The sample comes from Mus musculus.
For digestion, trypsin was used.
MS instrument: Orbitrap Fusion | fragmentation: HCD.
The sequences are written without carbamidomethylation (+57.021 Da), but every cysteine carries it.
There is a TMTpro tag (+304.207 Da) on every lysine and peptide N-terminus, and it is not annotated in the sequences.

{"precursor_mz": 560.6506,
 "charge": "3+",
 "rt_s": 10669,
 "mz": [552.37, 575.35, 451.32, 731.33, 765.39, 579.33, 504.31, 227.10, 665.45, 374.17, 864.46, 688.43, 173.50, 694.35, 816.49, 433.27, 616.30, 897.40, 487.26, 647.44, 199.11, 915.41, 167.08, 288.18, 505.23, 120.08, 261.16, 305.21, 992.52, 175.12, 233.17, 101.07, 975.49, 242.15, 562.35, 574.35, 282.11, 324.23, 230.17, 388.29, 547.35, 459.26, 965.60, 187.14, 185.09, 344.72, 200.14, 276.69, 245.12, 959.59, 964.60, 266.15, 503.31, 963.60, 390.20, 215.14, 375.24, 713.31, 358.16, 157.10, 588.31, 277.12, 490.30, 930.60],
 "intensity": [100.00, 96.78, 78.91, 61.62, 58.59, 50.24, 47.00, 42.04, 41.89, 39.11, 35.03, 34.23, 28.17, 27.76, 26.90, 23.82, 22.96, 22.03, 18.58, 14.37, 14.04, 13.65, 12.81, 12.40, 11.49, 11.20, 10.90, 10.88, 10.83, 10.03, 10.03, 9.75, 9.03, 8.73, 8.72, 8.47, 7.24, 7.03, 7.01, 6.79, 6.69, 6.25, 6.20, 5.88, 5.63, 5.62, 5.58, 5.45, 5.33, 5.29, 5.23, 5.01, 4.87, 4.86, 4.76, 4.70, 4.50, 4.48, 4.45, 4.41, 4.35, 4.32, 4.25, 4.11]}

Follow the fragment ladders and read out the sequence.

Precursor m/z 560.6506, charge 3+, neutral mass 1678.930 Da.

y-ion ladder, read starting at the C-terminus, from H2O plus a proton (19.018):
y1 175.12: +156.10 = R
y3 375.24: +200.12 = possibly L/I + S, or T + V (order not shown)
y5 579.33: +204.09 = possibly F + G (order not shown)
y6 694.35: +115.02 = D
y7 765.39: +71.04 = A
y8 864.46: +99.07 = V
y9 992.52: +128.06 = Q
End of the y ladder to MH+: 687.42 = a stretch of undetermined residues

b ions in order from the N-terminus, measured from a proton (1.007):
b1 433.27: +432.26 = Q with the terminal +304.21
b2 504.31: +71.04 = A
b3 575.35: +71.04 = A
b4 688.43: +113.08 = L/I
b5 816.49: +128.06 = Q

Putting the steps together: QAALQVAD<gap 204.09><gap 200.12>R. This is not a full sequence. L is written for L/I.

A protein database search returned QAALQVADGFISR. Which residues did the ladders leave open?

GF weighs 204.090, for the gap of 204.09.
IS weighs 200.116, for the gap of 200.12.
Total: 1678.933 Da calculated, 1678.930 Da from the precursor.

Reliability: firm, 99%
Assignments:
  575.35 b3
  765.39 y7
  579.33 y5
  504.31 b2
  864.46 y8
  688.43 b4
  694.35 y6
  816.49 b5
  433.27 b1
  120.08 immonium F
  305.21 whole tag
  992.52 y9
  175.12 y1
  101.07 immonium Q
  975.49 y9-NH3
  547.35 a3
  245.12 y2-NH3
  375.24 y3